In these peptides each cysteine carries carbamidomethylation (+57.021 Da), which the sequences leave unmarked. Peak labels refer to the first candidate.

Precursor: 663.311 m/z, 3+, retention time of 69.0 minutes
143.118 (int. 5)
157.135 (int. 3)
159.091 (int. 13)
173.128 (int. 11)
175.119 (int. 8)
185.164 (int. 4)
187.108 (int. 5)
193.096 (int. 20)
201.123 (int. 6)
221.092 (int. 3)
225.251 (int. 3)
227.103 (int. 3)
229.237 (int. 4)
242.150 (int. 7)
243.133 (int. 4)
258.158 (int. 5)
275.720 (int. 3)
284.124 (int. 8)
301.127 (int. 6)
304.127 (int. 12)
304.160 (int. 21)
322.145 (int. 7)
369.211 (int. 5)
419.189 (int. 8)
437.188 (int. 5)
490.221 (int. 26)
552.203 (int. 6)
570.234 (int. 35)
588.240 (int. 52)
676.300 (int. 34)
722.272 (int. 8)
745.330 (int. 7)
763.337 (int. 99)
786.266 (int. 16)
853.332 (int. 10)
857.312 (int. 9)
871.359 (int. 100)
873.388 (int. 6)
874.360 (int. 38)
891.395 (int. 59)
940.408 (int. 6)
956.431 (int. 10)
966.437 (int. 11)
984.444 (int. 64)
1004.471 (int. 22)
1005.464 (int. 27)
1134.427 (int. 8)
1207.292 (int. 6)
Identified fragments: 304.160 = y2 +RE, 419.189 = y3 +D, 490.221 = y4 +A, 676.300 = y5 +W, 763.337 = y6 +S, 891.395 = y7 +Q, 1004.471 = y8 +I, 301.127 = b2 +HY, 588.240 = b5 +DAT, 871.359 = b8 +PEG, 984.444 = b9 +I, 745.330 = y6-H2O, 873.388 = y7-H2O, 874.360 = y7-NH3, 437.188 = y7-H2O 2+, 570.234 = b5-H2O, 853.332 = b8-H2O, 966.437 = b9-H2O, 227.103 = int PE, 242.150 = int IQ, 284.124 = int PEG, 159.091 = imm W
Potential peptides:
1. HYDATPEGIIQSWADRE: confident
Modifications: none | Elemental formula: C87H126N24O30 | Calculated mass: 1986.9072 Da | Matched intensity: 75% | Cleavages seen: 10 of 16 | Neutral mass: 1986.911 Da | Residues whose order the peaks leave open: H1-Y2, D3-T5, P6-G8, R16-E17

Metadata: The sample was taken from Sordaria macrospora. Sample conditions: strain: R19027 (wild type); genotype: wild type; genome: PRJNA391581; material: mycelium; time: 7 days; medium: BMM liquid medium; method: trypsin digestion, pH 8. Digestion enzyme: trypsin.